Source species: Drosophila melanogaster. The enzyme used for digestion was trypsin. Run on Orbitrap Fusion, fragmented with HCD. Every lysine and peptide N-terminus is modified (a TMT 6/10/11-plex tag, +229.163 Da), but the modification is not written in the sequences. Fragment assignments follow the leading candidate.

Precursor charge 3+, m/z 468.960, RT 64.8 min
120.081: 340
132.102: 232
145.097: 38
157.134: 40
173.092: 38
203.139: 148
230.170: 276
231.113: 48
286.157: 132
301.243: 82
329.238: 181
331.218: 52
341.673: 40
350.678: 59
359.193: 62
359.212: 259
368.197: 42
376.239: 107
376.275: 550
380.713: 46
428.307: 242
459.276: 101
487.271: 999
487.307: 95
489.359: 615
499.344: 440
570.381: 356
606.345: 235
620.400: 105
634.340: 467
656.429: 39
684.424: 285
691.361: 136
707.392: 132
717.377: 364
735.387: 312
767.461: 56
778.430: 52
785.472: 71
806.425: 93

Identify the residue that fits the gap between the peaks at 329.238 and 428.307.
That is a gap of 99.069, so it matches valine (V) (residue mass 99.068).

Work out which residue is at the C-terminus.
K, lysine.

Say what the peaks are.
y1 +K	376.275
y2 +L	489.359
y3 +M	620.400
b1 +V	329.238
b2 +V	428.307
b3 +A	499.344
b4 +A	570.381
b5 +N	684.424
b6 +T	785.472
b6-H2O	767.461
a1	301.243
a5	656.429
tag ion	230.170

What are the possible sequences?
VVAANTMLK
Confidence: 99%

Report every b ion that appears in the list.
b1, b2, b3, b4, b5 and b6.